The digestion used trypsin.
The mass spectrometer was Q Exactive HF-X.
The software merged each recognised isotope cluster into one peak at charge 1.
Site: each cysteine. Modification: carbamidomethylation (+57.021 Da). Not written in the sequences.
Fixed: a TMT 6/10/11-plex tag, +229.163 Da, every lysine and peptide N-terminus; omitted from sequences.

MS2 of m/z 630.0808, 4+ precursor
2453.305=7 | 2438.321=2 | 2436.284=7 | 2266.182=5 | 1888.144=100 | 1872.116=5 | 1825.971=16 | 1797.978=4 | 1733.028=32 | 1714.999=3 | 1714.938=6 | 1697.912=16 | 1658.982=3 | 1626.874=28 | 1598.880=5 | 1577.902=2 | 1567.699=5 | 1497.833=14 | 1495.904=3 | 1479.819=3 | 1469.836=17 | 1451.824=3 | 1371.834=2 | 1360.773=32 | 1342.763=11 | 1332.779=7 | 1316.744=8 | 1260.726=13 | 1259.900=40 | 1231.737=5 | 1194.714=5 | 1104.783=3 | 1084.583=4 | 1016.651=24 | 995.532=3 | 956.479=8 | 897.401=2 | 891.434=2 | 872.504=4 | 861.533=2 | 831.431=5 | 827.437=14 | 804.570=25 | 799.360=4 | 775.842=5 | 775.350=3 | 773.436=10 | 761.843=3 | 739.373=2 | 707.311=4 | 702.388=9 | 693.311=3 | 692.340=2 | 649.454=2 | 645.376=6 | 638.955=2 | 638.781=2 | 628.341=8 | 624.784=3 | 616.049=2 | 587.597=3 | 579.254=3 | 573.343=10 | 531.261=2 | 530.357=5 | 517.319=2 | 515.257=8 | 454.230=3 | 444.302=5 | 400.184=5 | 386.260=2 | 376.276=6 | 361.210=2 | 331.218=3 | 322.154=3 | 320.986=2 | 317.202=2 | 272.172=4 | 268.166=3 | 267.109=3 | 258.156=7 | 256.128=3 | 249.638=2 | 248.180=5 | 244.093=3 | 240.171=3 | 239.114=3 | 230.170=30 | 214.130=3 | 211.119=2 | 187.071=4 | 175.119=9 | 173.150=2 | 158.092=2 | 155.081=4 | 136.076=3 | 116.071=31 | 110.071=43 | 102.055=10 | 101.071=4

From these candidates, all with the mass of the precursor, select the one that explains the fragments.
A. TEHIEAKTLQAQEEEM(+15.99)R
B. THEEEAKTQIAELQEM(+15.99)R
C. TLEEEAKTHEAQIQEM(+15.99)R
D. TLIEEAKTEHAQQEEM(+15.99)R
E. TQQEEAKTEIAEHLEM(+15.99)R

C, i.e. TLEEEAKTHEAQIQEM(+15.99)R. Ion matches (b and y): 3 for A, 6 for B, 15 for C, 4 for D and 3 for E.

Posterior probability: 0.99
Labelled peaks: imm. Q 101.071, imm. E 102.055, imm. H 110.071, y1-NH3+ 158.092, y1+ 175.119, tag ion 230.170, y2-CH4SO+ 258.156, y2+ 322.154, b1+ 331.218, b2+ 444.302, y4-CH4SO+ 515.257, b3+ 573.343, y4+ 579.254, y5-CH4SO+ 628.341, y5+ 692.340, b4+ 702.388, y7-CH4SO+ 827.437, b5+ 831.431, y7+ 891.434, y8-CH4SO+ 956.479, a8+ 1332.779, b8-H2O+ 1342.763, b8+ 1360.773, a9+ 1469.836, b9-H2O+ 1479.819, b9+ 1497.833, a10+ 1598.880, b10+ 1626.874, b11+ 1697.912, a12+ 1797.978, b12+ 1825.971